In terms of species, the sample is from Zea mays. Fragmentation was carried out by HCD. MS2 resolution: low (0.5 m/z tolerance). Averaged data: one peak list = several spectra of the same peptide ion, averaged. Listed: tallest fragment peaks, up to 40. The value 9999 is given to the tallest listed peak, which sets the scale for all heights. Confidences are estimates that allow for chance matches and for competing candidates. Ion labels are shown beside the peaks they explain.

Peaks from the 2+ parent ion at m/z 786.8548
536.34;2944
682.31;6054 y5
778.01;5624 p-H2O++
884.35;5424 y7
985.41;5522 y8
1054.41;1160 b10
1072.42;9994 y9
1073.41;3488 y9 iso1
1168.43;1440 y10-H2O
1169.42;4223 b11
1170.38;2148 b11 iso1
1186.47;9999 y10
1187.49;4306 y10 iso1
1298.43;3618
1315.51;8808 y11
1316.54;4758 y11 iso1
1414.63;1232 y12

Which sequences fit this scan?
SAVENSTSDYDKEK
Certainty: 99%